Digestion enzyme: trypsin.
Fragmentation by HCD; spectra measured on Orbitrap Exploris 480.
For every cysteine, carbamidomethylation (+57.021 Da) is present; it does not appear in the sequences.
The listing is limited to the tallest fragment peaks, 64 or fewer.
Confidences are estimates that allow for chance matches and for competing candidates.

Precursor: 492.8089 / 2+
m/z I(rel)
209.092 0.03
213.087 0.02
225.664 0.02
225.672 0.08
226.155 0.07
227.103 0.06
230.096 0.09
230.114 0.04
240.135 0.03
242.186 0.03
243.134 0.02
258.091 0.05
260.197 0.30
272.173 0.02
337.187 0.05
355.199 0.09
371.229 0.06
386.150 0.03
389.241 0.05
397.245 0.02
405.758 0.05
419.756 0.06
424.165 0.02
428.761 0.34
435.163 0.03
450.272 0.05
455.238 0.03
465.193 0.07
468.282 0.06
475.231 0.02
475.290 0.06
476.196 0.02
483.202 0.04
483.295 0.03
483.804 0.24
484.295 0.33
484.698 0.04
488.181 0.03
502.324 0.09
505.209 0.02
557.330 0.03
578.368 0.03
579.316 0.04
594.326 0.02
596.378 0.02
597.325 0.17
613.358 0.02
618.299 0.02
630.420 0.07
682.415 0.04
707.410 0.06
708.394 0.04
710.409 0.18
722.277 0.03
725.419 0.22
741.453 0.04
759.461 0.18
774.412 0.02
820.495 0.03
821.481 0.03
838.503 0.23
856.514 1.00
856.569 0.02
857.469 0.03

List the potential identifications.
KPEKLELK
Confidence: confident, 99%

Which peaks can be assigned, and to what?
209.092 (int(PE-H2O)); 226.155 (b2); 227.103 (int(PE)); 242.186 (y2-H2O); 243.134 (int(LE)); 260.197 (y2); 337.187 (b3-H2O); 355.199 (b3); 371.229 (y3-H2O); 389.241 (y3); 419.756 (b7++); 428.761 (y7++); 468.282 (int(PEKL)); 483.295 (b4); 483.804 (parent-H2O++); 484.295 (parent-NH3++); 502.324 (y4); 578.368 (b5-H2O); 596.378 (b5); 597.325 (int(PEKLE)); 630.420 (y5); 707.410 (b6-H2O); 708.394 (b6-NH3); 710.409 (int(PEKLEL)); 725.419 (b6); 741.453 (y6-H2O); 759.461 (y6); 820.495 (b7-H2O); 821.481 (b7-NH3); 838.503 (b7); 856.514 (y7)